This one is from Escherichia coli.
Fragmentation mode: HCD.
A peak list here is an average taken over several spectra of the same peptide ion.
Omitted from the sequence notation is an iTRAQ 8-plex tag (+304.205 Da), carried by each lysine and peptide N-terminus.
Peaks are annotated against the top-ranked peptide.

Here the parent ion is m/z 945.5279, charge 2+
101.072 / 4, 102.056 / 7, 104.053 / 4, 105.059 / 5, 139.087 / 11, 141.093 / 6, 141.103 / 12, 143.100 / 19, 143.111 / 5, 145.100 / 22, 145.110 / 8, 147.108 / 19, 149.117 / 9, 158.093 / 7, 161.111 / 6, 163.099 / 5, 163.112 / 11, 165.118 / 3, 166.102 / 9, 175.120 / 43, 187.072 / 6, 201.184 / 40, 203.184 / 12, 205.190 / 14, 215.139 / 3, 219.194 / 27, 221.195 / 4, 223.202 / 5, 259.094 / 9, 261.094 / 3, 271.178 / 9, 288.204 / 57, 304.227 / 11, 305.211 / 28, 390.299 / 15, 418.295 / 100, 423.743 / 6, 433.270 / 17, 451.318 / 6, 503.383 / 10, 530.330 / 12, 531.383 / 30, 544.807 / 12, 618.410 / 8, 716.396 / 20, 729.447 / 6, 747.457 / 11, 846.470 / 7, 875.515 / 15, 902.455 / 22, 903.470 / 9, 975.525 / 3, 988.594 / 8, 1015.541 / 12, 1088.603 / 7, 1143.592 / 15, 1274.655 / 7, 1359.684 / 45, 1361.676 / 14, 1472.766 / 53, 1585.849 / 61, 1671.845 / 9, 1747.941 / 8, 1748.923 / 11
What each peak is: [(418.30, "b1"), (1585.85, "b12-NH3"), (288.20, "y2"), (1472.77, "y13"), (1359.68, "y12"), (175.12, "y1"), (531.38, "b2"), (305.21, "tag ion"), (902.46, "y8"), (716.40, "y6"), (390.30, "a1"), (1143.59, "y10"), (875.52, "b5"), (530.33, "y4"), (1015.54, "y9"), (747.46, "b4"), (503.38, "a2"), (271.18, "y2-NH3"), (903.47, "y8+i"), (618.41, "b3"), (988.59, "b6"), (158.09, "y1-NH3"), (102.06, "Imm-E"), (729.45, "b4-H2O"), (187.07, "internal-GE"), (101.07, "Imm-Q")]
Best hit: LLSEQLGEGEIELR
Certainty: 99%
Mods: only the fixed ones
Calculated monoisotopic mass: 1889.0413 Da
Intensity explained: 61%
Cleavages seen: 10 of 13
Species: Escherichia coli